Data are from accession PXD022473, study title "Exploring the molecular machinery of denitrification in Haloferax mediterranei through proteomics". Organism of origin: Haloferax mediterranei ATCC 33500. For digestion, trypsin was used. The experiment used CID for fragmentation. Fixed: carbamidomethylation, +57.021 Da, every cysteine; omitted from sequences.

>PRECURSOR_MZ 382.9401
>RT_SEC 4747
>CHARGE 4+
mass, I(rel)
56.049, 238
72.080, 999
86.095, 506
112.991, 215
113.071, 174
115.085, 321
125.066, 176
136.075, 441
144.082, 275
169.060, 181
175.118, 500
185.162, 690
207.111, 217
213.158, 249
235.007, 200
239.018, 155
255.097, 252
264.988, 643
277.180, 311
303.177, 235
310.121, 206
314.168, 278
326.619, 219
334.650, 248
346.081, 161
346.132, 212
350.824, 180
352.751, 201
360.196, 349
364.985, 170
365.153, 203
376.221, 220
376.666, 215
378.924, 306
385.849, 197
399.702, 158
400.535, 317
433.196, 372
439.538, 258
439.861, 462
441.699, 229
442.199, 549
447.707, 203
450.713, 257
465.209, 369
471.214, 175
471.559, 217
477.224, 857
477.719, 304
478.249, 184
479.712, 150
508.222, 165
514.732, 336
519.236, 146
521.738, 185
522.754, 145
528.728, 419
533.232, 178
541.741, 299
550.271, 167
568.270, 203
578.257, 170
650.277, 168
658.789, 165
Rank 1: VLYAEALEELGQR and a calcium ion in place of two protons (+37.947 Da), position not fixed by the fragments
Posterior probability: 90%
Protein: DUF4872 domain-containing protein (HFX_6060, I3RAC7); Organism: Haloferax mediterranei; Neutral mass: 1527.731 Da
Identified fragments: 72.080: Imm-V | 86.095: Imm-L/I | 136.075: Imm-Y | 175.118: y1 | 185.162: a2 | 213.158: b2 | 303.177: y2 | 314.168: internal EAL | 360.196: y3 | 376.221: b3 | 433.196: y7-NH3²⁺ | 441.699: y7²⁺ | 477.224: y8²⁺ | 533.232: y9-NH3²⁺ | 541.741: y9²⁺ | 650.277: y11-NH3²⁺ | 658.789: y11²⁺